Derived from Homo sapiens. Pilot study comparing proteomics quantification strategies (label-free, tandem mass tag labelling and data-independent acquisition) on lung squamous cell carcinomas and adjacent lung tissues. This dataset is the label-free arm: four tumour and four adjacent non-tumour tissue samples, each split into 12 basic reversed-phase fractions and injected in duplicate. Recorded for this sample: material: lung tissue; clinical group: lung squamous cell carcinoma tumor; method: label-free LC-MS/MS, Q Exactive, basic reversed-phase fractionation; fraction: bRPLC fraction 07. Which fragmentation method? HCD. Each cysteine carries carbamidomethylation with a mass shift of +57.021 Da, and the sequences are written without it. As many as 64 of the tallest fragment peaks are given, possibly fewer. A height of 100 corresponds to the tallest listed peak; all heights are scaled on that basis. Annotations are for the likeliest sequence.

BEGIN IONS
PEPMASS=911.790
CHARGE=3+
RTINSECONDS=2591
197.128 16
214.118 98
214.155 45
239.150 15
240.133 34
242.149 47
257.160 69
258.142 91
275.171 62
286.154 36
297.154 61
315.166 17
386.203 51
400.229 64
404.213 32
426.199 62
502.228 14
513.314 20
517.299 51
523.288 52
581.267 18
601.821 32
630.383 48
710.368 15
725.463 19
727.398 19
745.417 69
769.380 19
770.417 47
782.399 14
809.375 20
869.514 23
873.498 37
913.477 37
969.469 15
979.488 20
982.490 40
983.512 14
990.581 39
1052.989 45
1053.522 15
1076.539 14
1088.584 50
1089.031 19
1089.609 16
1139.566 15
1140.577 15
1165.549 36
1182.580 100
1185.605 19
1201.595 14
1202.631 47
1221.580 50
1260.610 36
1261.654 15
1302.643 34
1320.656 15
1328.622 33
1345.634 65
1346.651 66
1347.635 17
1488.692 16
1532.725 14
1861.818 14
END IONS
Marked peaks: 214.118 is b2 | 257.160 is y2-18 | 258.142 is y2-17 | 275.171 is y2 | 297.154 is b3-18 | 315.166 is b3 | 386.203 is y3-18 | 404.213 is y3 | 426.199 is b4-18 | 517.299 is y4 | 601.821 is y10^2 | 630.383 is y5 | 727.398 is y6-18 | 745.417 is y6 | 770.417 is b7 | 873.498 is y7 | 982.490 is b9 | 1053.522 is b10 | 1088.584 is y9 | 1089.031 is y18^2 | 1165.549 is b11-17 | 1182.580 is b11 | 1185.605 is y10-17 | 1201.595 is y20-17^2 | 1202.631 is y10 | 1221.580 is b21-17^2 | 1260.610 is y21^2 | 1328.622 is b12-17 | 1345.634 is b12
Proposed peptide: (+43.01)-AVTELGRPDAEYWNSQKDLLEQK 0.99
Mods: carbamylation on the N-terminus; Calculated mass: 2732.3406 Da; Intensity explained: 61%; Observed mass: 2732.348 Da